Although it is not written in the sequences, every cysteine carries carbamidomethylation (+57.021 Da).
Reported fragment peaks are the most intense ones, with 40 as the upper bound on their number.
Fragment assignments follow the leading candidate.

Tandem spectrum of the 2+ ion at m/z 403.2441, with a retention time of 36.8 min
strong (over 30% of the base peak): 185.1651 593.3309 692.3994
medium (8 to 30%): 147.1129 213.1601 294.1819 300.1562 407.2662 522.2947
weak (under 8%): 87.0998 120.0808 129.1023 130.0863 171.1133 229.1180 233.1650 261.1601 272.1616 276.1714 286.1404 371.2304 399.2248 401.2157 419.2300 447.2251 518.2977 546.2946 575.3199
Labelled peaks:
147.1129 y1
294.1819 y2
407.2662 y3
522.2947 y4
593.3309 y5
692.3994 y6
213.1601 b2
399.2248 b4
129.1023 y1-H2O
130.0863 y1-NH3
276.1714 y2-H2O
575.3199 y5-H2O
185.1651 a2
371.2304 a4
171.1133 internal VA
229.1180 internal DL
233.1650 internal LF-CO
261.1601 internal LF
286.1404 internal VAD
300.1562 internal ADL
447.2251 internal ADLF
120.0808 immonium F
Likeliest peptide: LVADLFK
Confidence in the match: confident, 99%
Other possibilities: none in contention
Modifications: none
Calculated monoisotopic mass: 804.4745 Da
Precursor error: -1.1 ppm
Share of listed intensity explained: 97%
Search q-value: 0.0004
Observed mass: 804.474 Da

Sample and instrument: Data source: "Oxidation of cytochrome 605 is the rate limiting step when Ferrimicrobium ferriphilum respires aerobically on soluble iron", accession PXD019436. Source organism: Ferrimicrobium acidiphilum DSM 19497. The sample: strain: DSM 19497; material: cells. The proteins underwent trypsin digestion. Which instrument and fragmentation? Orbitrap Fusion and HCD.